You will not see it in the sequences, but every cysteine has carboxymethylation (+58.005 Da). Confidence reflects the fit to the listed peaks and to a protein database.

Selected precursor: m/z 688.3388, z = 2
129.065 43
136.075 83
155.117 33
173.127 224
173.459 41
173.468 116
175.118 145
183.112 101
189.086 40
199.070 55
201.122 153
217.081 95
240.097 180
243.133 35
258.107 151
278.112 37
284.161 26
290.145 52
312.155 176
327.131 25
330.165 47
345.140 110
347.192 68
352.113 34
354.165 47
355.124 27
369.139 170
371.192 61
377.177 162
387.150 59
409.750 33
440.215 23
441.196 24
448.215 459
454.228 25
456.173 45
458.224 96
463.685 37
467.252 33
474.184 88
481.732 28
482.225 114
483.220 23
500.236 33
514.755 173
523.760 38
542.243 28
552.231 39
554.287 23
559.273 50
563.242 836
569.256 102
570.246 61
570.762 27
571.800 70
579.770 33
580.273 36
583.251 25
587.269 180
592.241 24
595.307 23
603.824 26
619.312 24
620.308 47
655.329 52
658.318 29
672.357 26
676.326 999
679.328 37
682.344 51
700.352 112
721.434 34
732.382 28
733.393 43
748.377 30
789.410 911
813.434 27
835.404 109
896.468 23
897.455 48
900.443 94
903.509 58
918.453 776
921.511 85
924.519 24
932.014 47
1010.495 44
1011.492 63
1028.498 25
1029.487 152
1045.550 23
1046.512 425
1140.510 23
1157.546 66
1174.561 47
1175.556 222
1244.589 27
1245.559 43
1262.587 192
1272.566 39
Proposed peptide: LSEQELLDASDR
Est. probability: 0.99
Elemental formula: C56H94N16O24; Theoretical neutral mass: 1374.6627 Da; Mass error: +0.3 ppm; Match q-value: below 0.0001; Precursor neutral mass: 1374.663 Da; Order not fixed by the main ion series: none
Explained peaks:
175.118: y1+
290.145: y2+
377.177: y3+
448.215: y4+
563.242: y5+
676.326: y6+
789.410: y7+
918.453: y8+
1046.512: y9+
523.760: y9++
1175.556: y10+
1262.587: y11+
201.122: b2+
330.165: b3+
458.224: b4+
587.269: b5+
700.352: b6+
813.434: b7+
658.318: y6-H2O+
900.443: y8-H2O+
1028.498: y9-H2O+
1029.487: y9-NH3+
514.755: y9-H2O++
1157.546: y10-H2O+
579.770: y10-NH3++
1245.559: y11-NH3+
183.112: b2-H2O+
312.155: b3-H2O+
440.215: b4-H2O+
441.196: b4-NH3+
569.256: b5-H2O+
570.246: b5-NH3+
682.344: b6-H2O+
173.127: a2+
559.273: a5+
672.357: a6+
679.328: p-H2O++
189.086: int SE-CO
199.070: int SE-H2O
217.081: int SE
240.097: int EQ-H2O
243.133: int EL
258.107: int EQ
327.131: int SEQ-H2O
345.140: int SEQ
369.139: int EQE-H2O
371.192: int QEL
387.150: int EQE
474.184: int SEQE
500.236: int EQEL
580.273: y10-NH3++ M+1

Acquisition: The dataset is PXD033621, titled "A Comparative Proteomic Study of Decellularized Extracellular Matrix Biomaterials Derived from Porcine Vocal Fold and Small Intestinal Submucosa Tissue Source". The biological source of the sample is Sus scrofa. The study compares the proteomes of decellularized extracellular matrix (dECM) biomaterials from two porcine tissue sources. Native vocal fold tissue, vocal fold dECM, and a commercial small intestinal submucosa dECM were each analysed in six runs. Recorded for this sample: material: vocal fold; treatment: decellularized. Protease for the digest: trypsin. Note that the instrument was Orbitrap Fusion.